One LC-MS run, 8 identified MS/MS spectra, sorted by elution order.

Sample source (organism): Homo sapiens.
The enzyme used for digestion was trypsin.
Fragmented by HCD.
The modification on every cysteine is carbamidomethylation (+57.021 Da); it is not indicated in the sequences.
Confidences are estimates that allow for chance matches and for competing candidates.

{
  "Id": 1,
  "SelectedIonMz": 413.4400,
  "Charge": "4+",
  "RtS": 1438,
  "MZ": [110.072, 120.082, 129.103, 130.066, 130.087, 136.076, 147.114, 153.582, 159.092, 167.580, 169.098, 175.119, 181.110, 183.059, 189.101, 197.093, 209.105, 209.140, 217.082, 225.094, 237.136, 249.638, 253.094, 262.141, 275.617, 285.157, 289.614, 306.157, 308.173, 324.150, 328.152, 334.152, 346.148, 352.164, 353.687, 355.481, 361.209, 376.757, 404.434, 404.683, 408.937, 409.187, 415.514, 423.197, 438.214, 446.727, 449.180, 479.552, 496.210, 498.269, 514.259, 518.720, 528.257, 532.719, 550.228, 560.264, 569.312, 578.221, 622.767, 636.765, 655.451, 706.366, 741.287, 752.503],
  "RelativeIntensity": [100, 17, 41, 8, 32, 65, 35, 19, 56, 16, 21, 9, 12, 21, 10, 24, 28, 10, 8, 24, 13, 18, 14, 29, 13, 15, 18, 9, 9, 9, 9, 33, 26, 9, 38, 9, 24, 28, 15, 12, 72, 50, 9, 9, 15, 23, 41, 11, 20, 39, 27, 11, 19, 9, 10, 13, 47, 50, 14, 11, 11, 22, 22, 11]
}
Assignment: (+42.01)-TAHDEYWHAHVDK, probability 99%
Taxon: Homo sapiens
Ion assignments: 110.072 imm. H, 129.103 y1-H2O, 130.087 y1-NH3, 136.076 imm. Y, 147.114 y1, 159.092 imm. W, 167.580 b3-H2O 2+, 181.110 y3 2+, 197.093 b2-H2O, 209.105 int(AH), 209.140 int(HV-CO), 225.094 b4-H2O 2+, 237.136 int(HV), 249.638 y4 2+, 253.094 int(HD), 262.141 y2, 285.157 y5 2+, 289.614 b5-H2O 2+, 308.173 int(AHV), 324.150 int(WH), 334.152 b3-H2O, 352.164 b3, 353.687 y6 2+, 361.209 y3, 408.937 precursor-H2O 4+, 409.187 precursor-NH3 4+, 423.197 int(AHVD), 438.214 y7-NH3 2+, 446.727 y7 2+, 449.180 b4-H2O, 479.552 y11 3+, 498.269 y4, 528.257 y8 2+, 532.719 b8-H2O 2+, 569.312 y5, 578.221 b5-H2O, 636.765 b10-H2O 2+, 706.366 y6, 741.287 b6-H2O

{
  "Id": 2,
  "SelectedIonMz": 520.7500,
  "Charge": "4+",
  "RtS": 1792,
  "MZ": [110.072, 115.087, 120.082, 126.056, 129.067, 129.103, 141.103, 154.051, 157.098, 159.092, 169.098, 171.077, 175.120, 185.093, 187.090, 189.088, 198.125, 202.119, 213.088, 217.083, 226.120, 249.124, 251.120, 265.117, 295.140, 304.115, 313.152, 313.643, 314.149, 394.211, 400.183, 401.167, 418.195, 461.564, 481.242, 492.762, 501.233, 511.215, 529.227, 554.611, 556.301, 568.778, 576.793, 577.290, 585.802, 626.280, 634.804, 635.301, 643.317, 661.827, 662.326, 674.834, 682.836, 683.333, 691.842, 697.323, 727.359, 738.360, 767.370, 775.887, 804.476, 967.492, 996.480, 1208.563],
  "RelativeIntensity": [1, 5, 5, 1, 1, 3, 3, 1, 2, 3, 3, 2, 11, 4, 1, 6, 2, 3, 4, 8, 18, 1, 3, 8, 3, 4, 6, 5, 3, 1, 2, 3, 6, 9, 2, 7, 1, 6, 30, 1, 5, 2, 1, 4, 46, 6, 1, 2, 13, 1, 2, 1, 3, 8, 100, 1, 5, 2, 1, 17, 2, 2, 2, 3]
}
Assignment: SESPQPAPDWGSQRPFHR via the M+1 peak, probability 90%
Taxon: Homo sapiens
Ion assignments: 110.072 imm. H, 120.082 imm. F, 141.103 int(PA-CO), 157.098 int(SP-CO), 159.092 imm. W, 169.098 int(PA), 175.120 y1, 185.093 int(SP), 189.088 a2, 198.125 int(PQ-CO), 213.088 int(PD), 217.083 b2, 226.120 int(PQ), 295.140 int(SPQ-H2O), 304.115 b3, 313.152 int(SPQ), 394.211 int(PQPA), 401.167 b4, 461.564 y11 3+, 492.762 y8 2+, 501.233 a5, 511.215 b5-H2O, 529.227 b5, 556.301 y4, 576.793 y9-H2O 2+, 577.290 y9-NH3 2+, 585.802 y9 2+, 626.280 b6, 634.804 y10-NH3 2+, 635.301 y10-NH3 2+ 13C, 643.317 y10 2+, 682.836 y11-H2O 2+, 683.333 y11-NH3 2+, 691.842 y11 2+, 697.323 b7, 727.359 y12 2+, 767.370 y13-NH3 2+, 775.887 y13 2+, 967.492 y8-NH3, 996.480 y17 2+

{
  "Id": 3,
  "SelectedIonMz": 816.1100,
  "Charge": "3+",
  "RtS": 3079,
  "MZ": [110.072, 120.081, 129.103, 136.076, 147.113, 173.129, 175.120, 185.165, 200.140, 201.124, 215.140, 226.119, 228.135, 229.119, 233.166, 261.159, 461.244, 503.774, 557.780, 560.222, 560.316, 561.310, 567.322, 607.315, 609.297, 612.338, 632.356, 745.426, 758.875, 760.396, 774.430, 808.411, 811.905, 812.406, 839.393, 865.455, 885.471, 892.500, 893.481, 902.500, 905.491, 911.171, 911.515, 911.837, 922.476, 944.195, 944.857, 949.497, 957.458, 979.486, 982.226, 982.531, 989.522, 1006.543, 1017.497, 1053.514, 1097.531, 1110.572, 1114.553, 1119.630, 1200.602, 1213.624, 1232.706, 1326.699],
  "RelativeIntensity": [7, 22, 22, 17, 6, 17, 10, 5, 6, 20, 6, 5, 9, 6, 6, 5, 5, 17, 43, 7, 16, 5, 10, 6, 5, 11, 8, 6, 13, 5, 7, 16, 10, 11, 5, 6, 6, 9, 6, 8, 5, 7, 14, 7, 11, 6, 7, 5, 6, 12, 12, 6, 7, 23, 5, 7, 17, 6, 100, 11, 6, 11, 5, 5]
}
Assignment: NLKEIFFNILVPGAEEAQKER via the M+1 peak, probability 90%
Taxon: Homo sapiens
Ion assignments: 120.081 imm. F, 175.120 y1, 200.140 a2, 226.119 int(PGA), 228.135 b2, 233.166 int(IF-CO), 261.159 int(IF), 503.774 b8 2+, 557.780 y10 2+, 560.316 y4, 607.315 y11 2+, 745.426 b6, 760.396 y6, 892.500 b7, 989.522 b8-NH3, 1006.543 b8, 1017.497 y9, 1097.531 y10-NH3, 1114.553 y10, 1119.630 b9, 1213.624 y11, 1232.706 b10, 1326.699 y12

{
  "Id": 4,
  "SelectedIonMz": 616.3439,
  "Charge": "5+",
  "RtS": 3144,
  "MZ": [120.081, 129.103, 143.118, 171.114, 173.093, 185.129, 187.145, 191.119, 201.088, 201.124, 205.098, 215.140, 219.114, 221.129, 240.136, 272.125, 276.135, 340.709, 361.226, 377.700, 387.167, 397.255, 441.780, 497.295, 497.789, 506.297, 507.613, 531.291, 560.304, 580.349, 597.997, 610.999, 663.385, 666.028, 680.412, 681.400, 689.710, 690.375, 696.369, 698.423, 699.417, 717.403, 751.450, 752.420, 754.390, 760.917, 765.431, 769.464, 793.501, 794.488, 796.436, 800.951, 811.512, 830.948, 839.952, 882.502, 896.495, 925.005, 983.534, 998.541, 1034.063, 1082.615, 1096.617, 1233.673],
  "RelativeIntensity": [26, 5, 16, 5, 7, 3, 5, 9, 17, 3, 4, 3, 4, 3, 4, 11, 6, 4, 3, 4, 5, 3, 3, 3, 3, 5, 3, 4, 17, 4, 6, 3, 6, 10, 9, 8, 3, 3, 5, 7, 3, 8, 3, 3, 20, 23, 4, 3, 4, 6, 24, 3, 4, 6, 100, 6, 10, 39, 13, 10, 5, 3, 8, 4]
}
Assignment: QKVQLTIAEAFGISASSLHLTKPTFFSR, probability 99%
Taxon: Homo sapiens
Ion assignments: 120.081 imm. F, 143.118 int(GI-CO), 171.114 int(GI), 173.093 int(AE-CO), 185.129 int(IA), 187.145 int(LT-CO), 191.119 int(AF-CO), 201.088 int(AE), 201.124 int(IS), 205.098 int(FG), 215.140 int(LT), 219.114 int(AF), 240.136 b2-NH3, 272.125 int(AEA), 276.135 int(AFG), 340.709 b6-H2O 2+, 377.700 y6 2+, 397.255 b7-H2O 2+, 441.780 b8 2+, 497.295 b9-H2O 2+, 497.789 b9-NH3 2+, 506.297 b9 2+, 507.613 y13 3+, 531.291 y14 3+, 560.304 y15 3+, 580.349 b5-NH3, 597.997 y16 3+, 666.028 y18 3+, 680.412 b6-H2O, 681.400 b6-NH3, 689.710 y19 3+, 698.423 b6, 717.403 y12 2+, 754.390 y6, 760.917 y13 2+, 793.501 b7-H2O, 794.488 b7-NH3, 796.436 y14 2+, 811.512 b7, 830.948 y15-H2O 2+, 839.952 y15 2+, 896.495 y16 2+, 925.005 y17 2+, 983.534 y8, 998.541 y18 2+, 1034.063 y19 2+, 1082.615 b10, 1096.617 y9, 1233.673 y10

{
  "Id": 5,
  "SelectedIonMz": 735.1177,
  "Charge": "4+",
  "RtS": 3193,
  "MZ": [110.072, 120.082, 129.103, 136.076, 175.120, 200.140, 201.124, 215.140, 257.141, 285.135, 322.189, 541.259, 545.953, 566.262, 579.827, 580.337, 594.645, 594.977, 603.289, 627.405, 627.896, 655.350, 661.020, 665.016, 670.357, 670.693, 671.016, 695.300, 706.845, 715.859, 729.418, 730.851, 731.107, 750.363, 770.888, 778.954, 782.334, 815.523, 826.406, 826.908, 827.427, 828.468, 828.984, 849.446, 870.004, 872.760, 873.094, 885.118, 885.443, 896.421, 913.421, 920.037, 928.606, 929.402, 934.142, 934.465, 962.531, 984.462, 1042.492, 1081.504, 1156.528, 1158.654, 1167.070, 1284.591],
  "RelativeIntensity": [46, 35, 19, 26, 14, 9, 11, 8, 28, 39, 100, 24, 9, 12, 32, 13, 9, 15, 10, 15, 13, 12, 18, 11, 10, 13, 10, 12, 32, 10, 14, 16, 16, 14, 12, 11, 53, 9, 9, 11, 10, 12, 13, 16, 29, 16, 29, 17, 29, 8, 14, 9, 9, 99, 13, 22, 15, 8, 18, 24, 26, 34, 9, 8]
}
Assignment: HFVNLYRYFGDKIQNIFSEEDFR, probability 99%
Taxon: Homo sapiens
Ion assignments: 110.072 imm. H, 120.082 imm. F, 136.076 imm. Y, 175.120 y1, 257.141 a2, 285.135 b2, 322.189 y2, 566.262 y4, 594.645 b14 3+, 594.977 b14 3+ 13C, 670.357 b16 3+, 670.693 b16 3+ 13C, 695.300 y5, 706.845 b11 2+, 730.851 precursor-NH3 4+, 731.107 precursor-NH3 4+ 13C, 770.888 b12 2+, 782.334 y6, 827.427 b13 2+, 872.760 b21 3+, 873.094 b21 3+ 13C, 885.118 y21 3+, 929.402 y7, 934.142 y22 3+, 1042.492 y8, 1156.528 y9, 1284.591 y10

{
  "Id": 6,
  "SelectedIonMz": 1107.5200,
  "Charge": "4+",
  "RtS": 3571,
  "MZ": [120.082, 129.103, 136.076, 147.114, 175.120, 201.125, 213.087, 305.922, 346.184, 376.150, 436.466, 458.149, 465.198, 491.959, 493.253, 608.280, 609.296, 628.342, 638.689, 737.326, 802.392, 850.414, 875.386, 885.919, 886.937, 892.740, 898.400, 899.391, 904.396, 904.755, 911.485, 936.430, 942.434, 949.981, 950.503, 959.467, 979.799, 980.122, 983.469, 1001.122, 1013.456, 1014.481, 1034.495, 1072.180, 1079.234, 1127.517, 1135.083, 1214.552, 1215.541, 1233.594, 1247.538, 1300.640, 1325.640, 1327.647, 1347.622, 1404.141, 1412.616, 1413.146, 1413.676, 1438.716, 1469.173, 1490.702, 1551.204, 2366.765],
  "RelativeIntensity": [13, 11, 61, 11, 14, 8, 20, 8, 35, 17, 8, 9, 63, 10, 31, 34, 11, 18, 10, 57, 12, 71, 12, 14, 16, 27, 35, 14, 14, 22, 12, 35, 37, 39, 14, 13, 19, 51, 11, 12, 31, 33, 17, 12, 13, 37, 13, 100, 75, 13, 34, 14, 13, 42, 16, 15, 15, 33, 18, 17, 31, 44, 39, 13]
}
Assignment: TAHDEYWHAHVDKVTYGSFDYTSLLYLSNYLEDFGGGR, probability 90%
Taxon: Homo sapiens
Ion assignments: 120.082 imm. F, 136.076 imm. Y, 175.120 y1, 201.125 int(VT), 346.184 y4, 493.253 y5, 608.280 y6, 737.326 y7, 802.392 y14 2+, 850.414 y8, 875.386 b22 3+, 904.396 b23 3+, 979.799 b25 3+, 1013.456 y9, 1034.495 y18 2+, 1127.517 y10, 1214.552 y11, 1327.647 y12, 1404.141 b24-NH3 2+, 1412.616 b24 2+, 1469.173 b25 2+, 1490.702 y13

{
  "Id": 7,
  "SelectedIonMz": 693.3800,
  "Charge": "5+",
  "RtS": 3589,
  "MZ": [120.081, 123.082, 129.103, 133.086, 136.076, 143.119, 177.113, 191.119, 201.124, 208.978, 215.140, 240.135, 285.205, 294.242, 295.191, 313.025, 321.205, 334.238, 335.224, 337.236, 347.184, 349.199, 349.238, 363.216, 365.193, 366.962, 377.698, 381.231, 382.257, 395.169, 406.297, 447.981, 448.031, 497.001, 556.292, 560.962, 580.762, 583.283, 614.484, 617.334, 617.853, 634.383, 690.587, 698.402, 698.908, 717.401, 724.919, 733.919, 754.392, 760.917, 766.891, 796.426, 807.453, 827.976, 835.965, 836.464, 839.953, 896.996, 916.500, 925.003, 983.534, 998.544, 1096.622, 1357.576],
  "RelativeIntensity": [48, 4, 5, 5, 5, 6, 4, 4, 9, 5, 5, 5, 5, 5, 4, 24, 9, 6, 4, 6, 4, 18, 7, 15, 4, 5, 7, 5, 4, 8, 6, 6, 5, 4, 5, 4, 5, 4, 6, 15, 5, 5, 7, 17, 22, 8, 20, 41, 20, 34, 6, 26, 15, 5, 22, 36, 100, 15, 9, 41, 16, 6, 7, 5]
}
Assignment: EVRQKVQLTIAEAFGISASSLHLTKPTFFSR via the M+1 peak, probability 90%
Taxon: Homo sapiens
Ion assignments: 120.081 imm. F, 201.124 a2, 215.140 int(LT), 377.698 y6 2+, 556.292 y4, 617.334 y10 2+, 698.402 b12 2+, 698.908 b12 2+ 13C, 717.401 y12 2+, 724.919 b13-H2O 2+, 733.919 b13 2+, 754.392 y6, 760.917 y13 2+, 796.426 y14 2+, 807.453 b14 2+, 835.965 b15 2+, 836.464 b15 2+ 13C, 839.953 y15 2+, 916.500 y17-NH3 2+, 925.003 y17 2+, 983.534 y8, 998.544 y18 2+, 1096.622 y9

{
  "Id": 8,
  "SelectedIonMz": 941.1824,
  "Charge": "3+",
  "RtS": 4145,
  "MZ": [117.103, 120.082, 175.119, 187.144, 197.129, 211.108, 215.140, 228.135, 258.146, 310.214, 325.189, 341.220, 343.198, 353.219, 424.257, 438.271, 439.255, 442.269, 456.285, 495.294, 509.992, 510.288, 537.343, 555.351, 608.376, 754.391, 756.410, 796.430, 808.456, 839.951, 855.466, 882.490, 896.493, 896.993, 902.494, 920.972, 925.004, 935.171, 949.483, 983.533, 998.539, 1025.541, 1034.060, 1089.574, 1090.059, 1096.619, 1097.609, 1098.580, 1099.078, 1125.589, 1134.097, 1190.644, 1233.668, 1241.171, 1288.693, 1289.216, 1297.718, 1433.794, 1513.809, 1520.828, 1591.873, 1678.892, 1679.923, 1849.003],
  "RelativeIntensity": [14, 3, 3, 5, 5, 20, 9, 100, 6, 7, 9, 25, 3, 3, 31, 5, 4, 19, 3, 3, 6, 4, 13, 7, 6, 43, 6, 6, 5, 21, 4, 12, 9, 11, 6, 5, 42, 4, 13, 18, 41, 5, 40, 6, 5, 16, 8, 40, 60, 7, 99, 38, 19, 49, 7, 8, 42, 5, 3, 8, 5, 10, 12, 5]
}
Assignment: VQLTIAEAFGISASSLHLTKPTFFSR, probability 99%
Taxon: Homo sapiens
Ion assignments: 120.082 imm. F, 175.119 y1, 187.144 int(LT-CO), 197.129 int(LT-H2O), 211.108 b2-NH3, 215.140 int(LT), 228.135 b2, 258.146 int(GIS), 325.189 int(QLT-H2O), 341.220 b3, 343.198 int(QLT), 424.257 b4-H2O, 442.269 b4, 456.285 int(QLTI), 537.343 b5-H2O, 555.351 b5, 608.376 b6-H2O, 754.391 y6, 796.430 y14 2+, 808.456 b8-H2O, 839.951 y15 2+, 882.490 y7, 896.493 y16 2+, 896.993 y16 2+ 13C, 925.004 y17 2+, 935.171 precursor-H2O 3+, 983.533 y8, 998.539 y18 2+, 1025.541 y19-NH3 2+, 1034.060 y19 2+, 1089.574 y20-H2O 2+, 1090.059 y20-NH3 2+, 1096.619 y9, 1098.580 y20 2+, 1099.078 y20 2+ 13C, 1125.589 y21-NH3 2+, 1134.097 y21 2+, 1190.644 y22 2+, 1233.668 y10, 1241.171 y23 2+, 1288.693 y24-H2O 2+, 1297.718 y24 2+, 1433.794 y12, 1520.828 y13, 1591.873 y14, 1678.892 y15, 1849.003 y17